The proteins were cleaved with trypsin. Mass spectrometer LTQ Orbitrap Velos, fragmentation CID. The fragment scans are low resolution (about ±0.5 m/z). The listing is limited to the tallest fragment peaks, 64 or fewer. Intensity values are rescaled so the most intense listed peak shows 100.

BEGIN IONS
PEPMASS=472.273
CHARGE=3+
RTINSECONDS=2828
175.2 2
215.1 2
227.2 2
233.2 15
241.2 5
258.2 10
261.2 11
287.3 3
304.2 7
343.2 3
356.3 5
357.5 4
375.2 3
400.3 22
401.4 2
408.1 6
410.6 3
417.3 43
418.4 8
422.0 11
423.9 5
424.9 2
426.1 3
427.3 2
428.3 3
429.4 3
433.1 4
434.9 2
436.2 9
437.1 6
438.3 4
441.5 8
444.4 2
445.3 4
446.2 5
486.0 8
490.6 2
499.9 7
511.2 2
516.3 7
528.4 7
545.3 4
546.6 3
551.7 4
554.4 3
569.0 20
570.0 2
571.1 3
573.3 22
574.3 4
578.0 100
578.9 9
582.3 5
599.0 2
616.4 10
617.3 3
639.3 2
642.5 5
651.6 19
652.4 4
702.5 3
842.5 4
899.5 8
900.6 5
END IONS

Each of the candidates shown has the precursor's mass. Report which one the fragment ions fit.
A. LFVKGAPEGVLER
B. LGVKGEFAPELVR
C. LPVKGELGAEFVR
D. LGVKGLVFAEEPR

(A)

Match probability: 99%
Peak labels: 175.2: y1 +R, 304.2: y2 +E, 417.3: y3 +L, 516.3: y4 +V, 573.3: y5 +G, 702.5: y6 +E, 400.3: y7^2+ +P, 436.2: y8^2+ +A, 578.0: y11^2+ +VKG, 651.6: y12^2+ +F, 261.2: b2 +LF, 545.3: b5 +VKG, 616.4: b6 +A, 842.5: b8 +PE, 422.0: b8^2+, 899.5: b9 +G, 499.9: b10^2+ +V, 569.0: y11-H2O^2+, 441.5: b9-H2O^2+, 233.2: a2, 418.4: y3 13C, 574.3: y5 13C, 617.3: b6 13C, 900.6: b9 13C